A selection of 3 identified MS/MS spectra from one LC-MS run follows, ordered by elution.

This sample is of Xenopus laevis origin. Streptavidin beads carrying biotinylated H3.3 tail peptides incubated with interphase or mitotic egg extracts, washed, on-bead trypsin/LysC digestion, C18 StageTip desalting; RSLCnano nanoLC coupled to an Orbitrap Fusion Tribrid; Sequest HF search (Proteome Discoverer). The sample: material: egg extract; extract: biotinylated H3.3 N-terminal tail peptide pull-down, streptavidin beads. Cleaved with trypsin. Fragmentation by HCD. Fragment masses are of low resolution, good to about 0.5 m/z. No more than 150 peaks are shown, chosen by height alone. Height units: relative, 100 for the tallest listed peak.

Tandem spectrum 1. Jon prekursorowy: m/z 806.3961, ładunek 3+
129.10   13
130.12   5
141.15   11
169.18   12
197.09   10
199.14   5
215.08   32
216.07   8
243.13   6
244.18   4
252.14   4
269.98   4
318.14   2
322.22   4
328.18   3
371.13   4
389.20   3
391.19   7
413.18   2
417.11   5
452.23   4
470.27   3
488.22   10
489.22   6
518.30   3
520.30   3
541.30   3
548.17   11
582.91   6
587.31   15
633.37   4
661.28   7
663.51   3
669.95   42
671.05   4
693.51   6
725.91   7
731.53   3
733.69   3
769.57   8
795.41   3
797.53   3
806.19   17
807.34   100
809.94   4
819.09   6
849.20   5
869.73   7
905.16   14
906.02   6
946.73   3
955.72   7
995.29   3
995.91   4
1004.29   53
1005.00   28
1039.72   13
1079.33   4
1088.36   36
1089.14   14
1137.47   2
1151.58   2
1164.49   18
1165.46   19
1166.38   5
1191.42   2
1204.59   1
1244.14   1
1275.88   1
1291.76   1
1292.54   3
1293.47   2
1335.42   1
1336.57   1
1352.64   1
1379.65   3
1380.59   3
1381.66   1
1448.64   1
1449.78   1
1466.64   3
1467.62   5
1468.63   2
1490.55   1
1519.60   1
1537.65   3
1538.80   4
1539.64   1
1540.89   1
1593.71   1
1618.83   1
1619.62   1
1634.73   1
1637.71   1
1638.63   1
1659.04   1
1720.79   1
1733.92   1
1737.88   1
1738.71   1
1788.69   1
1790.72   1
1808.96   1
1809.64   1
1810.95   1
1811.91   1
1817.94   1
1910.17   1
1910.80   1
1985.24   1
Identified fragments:
mz,ion
389.20,y3 +LEK
518.30,y4 +E
633.37,y5 +D
849.20,y7 +SE
1164.49,y10 +PSM
582.91,y10++
1292.54,y11 +K
1379.65,y12 +S
1466.64,y13 +S
733.69,y13++
1537.65,y14 +A
769.57,y14++
819.09,y15++ +V
1737.88,y16 +T
869.73,y16++
905.16,y17++ +A
955.72,y18++ +T
1004.29,y19++ +P
669.95,y19+++
1039.72,y20++ +A
693.51,y20+++
1088.36,y21++ +P
725.91,y21+++
243.13,b2 +EI
391.19,b8++
129.10,y1-H2O
371.13,y3-H2O
809.94,y15-H2O++
322.22,b3-H2O
215.08,a2
1293.47,y11 M+1
1380.59,y12 M+1
1738.71,y16 M+1
Putative peptide: EIPAPTATVASSKPSMSEDELEK
ID confidence: 99%
Alternative assignments: n/a
Error: -0.6 ppm
Measured neutral mass: 2416.166 Da

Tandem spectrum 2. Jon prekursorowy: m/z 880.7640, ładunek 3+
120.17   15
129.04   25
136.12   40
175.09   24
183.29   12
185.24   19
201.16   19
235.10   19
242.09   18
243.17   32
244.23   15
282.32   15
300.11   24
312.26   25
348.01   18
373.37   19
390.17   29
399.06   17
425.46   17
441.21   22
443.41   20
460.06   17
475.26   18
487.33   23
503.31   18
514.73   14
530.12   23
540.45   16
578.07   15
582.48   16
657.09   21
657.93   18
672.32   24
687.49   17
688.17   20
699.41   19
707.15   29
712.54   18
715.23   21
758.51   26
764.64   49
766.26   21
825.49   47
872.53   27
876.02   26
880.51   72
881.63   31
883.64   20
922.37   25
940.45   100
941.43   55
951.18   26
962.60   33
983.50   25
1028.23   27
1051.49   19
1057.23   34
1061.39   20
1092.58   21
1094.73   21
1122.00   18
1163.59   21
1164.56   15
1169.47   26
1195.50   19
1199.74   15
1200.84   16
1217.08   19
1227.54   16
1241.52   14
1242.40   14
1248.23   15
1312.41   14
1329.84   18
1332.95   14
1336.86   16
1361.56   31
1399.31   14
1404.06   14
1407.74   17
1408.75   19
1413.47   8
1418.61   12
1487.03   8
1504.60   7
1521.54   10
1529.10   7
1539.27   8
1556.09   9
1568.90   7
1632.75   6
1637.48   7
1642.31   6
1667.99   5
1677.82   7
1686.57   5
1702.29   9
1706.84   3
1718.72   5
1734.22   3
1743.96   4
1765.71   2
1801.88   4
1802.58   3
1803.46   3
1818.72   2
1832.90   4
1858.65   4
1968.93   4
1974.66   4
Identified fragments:
mz,ion
175.09,y1 +R
312.26,y2 +H
441.21,y3 +E
540.45,y4 +V
687.49,y5 +F
475.26,y7++ +DM[Oxidation]
1241.52,y9 +EY
1312.41,y10 +A
487.33,y11+++ +F
1122.00,y19++
399.06,b3 +ERI
300.11,b5++ +SL
712.54,b6 +L
825.49,b7 +L
940.45,b8 +D
1094.73,b10 +PG
764.64,b14++
1051.49,b18++
1163.59,b11-H2O
582.48,b11-H2O++ or b5-NH3
120.17,imm. F
136.12,imm. Y
941.43,b8 M+1
1164.56,b11-H2O M+1
Putative peptide: ERISLLLDPGSFAEYDM[Oxidation]FVEHR
ID confidence: 98%
Alternative assignments: n/a
Error: +0.4 ppm
Measured neutral mass: 2639.270 Da

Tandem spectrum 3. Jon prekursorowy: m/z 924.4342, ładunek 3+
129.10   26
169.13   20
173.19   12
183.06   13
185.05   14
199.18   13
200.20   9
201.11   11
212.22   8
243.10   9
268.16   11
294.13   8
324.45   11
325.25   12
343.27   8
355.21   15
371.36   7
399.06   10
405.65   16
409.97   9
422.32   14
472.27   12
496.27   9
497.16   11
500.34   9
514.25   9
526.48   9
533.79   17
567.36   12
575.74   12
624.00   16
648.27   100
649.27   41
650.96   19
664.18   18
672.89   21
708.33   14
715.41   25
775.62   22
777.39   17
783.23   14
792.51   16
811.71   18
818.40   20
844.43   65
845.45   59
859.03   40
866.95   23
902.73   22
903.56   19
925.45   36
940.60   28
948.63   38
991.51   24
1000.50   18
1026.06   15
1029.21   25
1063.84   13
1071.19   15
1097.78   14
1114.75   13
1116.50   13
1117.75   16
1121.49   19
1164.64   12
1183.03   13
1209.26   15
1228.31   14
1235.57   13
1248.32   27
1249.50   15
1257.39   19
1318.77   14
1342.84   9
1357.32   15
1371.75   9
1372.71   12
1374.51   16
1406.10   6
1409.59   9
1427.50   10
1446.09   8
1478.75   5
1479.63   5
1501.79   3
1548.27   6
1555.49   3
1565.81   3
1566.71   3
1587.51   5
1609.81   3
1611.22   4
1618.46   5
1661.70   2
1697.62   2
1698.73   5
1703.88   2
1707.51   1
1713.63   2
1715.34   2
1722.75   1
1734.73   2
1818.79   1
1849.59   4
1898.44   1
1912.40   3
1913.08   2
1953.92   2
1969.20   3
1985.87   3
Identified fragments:
mz,ion
294.13,y2 +FK
422.32,y3 +Q
648.27,y5 +PE
844.43,y7 +PV
991.51,y8 +F
496.27,y8++
1697.62,y15
948.63,y17++ +PT
1342.84,y24++
664.18,b6
129.10,y1-H2O
1478.75,y12-H2O
777.39,b7 or y13++
649.27,y5 M+1
Putative peptide: SSEM[Oxidation]NVLVPTSGGDFNEFPVPEQFK
ID confidence: 90%
Alternative assignments: n/a
Error: +0.4 ppm
Measured neutral mass: 2770.281 Da